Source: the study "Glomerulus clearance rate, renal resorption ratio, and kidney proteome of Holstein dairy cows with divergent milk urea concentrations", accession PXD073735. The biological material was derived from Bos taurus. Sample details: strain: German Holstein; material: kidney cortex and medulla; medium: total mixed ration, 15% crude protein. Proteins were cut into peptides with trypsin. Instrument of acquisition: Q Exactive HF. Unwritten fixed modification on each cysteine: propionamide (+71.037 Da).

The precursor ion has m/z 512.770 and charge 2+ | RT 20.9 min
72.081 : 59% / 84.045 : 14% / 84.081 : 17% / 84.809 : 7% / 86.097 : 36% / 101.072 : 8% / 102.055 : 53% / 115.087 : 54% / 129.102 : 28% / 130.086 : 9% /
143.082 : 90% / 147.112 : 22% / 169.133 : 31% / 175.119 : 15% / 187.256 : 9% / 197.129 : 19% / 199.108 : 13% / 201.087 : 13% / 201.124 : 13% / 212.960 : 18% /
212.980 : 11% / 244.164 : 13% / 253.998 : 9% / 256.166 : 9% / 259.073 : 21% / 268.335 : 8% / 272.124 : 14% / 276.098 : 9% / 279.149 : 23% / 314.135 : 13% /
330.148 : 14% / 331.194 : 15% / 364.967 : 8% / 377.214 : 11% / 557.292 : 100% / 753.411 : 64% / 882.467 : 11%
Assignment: AAEPVPESPK
Probability: 0.99
Competing matches: nothing close
Modifications: none | Backbone bonds with an ion: 6 of 9 | From protein: Adenylate kinase 2, mitochondrial (AK2, P08166) | Residues: 7-16 | Protein's organism: Bos taurus | Neutral mass: 1023.525 Da | Peptide ends: one end was not made by the enzyme | Stretches of unproven order: P4-V5, P6-E7
Labelled peaks: 147.112 y1+ | 244.164 y2+ | 331.194 y3+ | 557.292 y5+ | 279.149 y5++ | 753.411 y7+ | 377.214 y7++ | 882.467 y8+ | 143.082 b2+ | 272.124 b3+ | 129.102 y1-H2O+ | 130.086 y1-NH3+ | 115.087 a2+ | 169.133 PV-CO internal | 197.129 PV internal | 201.087 AE internal | 314.135 PES internal | 72.081 imm(V) | 84.045 imm(E-H2O) | 84.081 imm(K-NH3) | 102.055 imm(E)